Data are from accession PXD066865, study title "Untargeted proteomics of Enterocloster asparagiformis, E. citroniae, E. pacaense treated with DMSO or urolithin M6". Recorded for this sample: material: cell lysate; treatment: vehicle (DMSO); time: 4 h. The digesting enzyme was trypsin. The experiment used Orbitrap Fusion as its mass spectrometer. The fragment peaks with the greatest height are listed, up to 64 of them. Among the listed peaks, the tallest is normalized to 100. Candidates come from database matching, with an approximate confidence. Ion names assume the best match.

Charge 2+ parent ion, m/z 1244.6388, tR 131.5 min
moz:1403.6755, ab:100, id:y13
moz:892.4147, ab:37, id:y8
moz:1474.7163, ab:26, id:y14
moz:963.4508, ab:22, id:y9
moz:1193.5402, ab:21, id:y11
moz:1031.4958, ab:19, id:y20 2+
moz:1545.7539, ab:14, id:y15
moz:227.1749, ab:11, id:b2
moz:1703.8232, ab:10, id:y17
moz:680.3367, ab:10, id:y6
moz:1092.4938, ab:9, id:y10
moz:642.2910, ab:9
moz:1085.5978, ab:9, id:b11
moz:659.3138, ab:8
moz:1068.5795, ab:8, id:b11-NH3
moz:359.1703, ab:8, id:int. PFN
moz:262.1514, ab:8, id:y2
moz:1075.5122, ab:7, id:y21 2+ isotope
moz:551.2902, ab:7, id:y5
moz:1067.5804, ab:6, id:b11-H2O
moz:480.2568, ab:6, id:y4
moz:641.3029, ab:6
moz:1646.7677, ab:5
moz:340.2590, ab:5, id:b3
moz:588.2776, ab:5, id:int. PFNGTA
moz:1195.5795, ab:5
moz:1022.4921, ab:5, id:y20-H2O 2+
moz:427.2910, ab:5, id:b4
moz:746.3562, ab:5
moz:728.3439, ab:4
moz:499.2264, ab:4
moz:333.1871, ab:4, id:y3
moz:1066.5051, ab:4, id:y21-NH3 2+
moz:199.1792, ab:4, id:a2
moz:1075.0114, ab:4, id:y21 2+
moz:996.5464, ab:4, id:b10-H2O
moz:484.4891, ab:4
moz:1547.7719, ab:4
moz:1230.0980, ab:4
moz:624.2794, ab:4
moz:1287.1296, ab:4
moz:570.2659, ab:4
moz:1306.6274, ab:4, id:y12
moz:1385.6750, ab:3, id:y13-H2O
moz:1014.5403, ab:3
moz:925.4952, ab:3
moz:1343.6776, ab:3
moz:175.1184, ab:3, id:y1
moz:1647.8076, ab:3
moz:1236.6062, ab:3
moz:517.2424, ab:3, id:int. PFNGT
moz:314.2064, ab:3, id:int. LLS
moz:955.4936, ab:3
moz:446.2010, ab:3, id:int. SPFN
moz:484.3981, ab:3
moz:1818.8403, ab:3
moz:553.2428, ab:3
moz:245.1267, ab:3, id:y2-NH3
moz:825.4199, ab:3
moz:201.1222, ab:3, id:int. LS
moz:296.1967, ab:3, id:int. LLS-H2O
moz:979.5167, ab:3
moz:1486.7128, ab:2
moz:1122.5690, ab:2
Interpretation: ILLSPFNGTAAPITEAPDEAFASR
Match probability: 99%
PTMs: none; Formula: C112H174N28O36; Error: -0.6 ppm; Explained intensity: 79%; Cleavages seen: 18 of 23; Neutral mass: 2487.263 Da